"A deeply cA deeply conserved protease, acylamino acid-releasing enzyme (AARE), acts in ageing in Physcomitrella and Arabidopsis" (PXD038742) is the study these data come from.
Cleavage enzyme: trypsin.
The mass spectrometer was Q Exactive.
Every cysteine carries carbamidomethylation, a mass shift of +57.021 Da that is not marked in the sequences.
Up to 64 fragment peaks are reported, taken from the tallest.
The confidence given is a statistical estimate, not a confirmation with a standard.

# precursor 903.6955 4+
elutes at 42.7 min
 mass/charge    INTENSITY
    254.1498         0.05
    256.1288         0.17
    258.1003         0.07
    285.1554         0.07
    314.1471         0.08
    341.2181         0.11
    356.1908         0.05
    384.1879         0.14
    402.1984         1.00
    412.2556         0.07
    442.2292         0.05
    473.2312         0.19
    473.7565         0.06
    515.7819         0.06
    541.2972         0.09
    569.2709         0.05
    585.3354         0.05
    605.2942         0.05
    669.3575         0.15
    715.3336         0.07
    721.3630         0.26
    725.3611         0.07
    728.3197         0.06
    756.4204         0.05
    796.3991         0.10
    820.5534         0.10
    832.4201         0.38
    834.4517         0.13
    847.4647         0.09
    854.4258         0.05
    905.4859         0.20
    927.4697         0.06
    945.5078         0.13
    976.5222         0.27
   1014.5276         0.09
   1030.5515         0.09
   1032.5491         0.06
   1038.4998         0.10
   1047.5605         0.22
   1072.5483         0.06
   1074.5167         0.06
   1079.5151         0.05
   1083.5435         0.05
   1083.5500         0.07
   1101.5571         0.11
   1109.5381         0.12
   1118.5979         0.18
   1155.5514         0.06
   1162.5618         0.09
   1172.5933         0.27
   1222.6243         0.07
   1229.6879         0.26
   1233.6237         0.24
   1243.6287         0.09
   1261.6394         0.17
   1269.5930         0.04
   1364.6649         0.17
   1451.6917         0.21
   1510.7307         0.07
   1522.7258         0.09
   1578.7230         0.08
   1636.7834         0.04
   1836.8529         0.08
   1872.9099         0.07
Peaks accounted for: 256.1288 [int PAS]; 314.1471 [int AGGQ]; 341.2181 [b(3)]; 384.1879 [y(4)-H2O]; 402.1984 [y(4)]; 412.2556 [b(4)]; 442.2292 [int QLAE]; 473.2312 [y(5)]; 541.2972 [b(5)]; 669.3575 [b(6)]; 715.3336 [y(8)]; 832.4201 [b(7)]; 945.5078 [b(8)]; 1014.5276 [b(9)-H2O]; 1101.5571 [b(10)-H2O]; 1172.5933 [b(11)-H2O]; 1243.6287 [b(12)-H2O]; 1261.6394 [b(12)]; 1510.7307 [y(15)]
Candidate: VQLAEQYLSSAALGDANADAIKQGTFYAGGQAPASQ
Probability: 90%
Monoisotopic mass: 3610.7540 Da; Intensity explained: 43%; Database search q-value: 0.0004; Protein match: Ribulose bisphosphate carboxylase/oxygenase activase, chloroplastic (LOC112286590, A9TBP0); Measured neutral mass: 3610.753 Da; Stretches of unproven order: V1-L3, S9-A12, L13-I21, K22-A28, G29-Q31, P33-Q36